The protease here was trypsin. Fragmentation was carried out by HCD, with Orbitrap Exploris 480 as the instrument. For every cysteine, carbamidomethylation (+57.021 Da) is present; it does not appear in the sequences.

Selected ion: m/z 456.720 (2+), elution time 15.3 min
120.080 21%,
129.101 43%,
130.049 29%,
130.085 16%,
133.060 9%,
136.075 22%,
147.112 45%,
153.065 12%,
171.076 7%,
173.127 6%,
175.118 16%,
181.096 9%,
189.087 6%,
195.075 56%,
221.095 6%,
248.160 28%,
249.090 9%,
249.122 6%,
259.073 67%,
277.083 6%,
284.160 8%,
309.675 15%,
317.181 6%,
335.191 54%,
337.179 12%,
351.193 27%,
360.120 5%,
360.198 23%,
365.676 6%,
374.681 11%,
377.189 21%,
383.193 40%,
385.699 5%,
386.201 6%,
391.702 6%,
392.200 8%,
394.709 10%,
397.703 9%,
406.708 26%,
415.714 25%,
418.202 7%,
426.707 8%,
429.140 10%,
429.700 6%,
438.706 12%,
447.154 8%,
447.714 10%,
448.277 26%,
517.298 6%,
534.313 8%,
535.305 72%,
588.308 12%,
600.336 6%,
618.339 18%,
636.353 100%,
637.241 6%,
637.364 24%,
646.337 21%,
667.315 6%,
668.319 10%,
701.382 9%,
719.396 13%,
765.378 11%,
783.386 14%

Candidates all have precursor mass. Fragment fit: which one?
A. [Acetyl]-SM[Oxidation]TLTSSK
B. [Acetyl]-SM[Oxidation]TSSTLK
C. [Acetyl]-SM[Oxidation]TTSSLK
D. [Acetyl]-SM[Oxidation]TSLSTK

Choice D, [Acetyl]-SM[Oxidation]TSLSTK.

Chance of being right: 0.99
Assigned peaks:
y1: 147.112
y2: 248.160
y3: 335.191
y4: 448.277
y5: 535.305
y6: 636.353
y7: 783.386
y7++: 392.200
b1: 130.049
b2: 277.083
y1-H2O: 129.101
y1-NH3: 130.085
y3-H2O: 317.181
y5-H2O: 517.298
y6-H2O: 618.339
y6-H2O++: 309.675
y7-H2O: 765.378
y7-CH4SO++: 360.198
y7-H2O++: 383.193
b2-H2O: 259.073
b3-H2O: 360.120
b4-H2O: 447.154
a2: 249.090
parent-H2O++: 447.714
TS-H2O internal: 171.076
TS internal: 189.087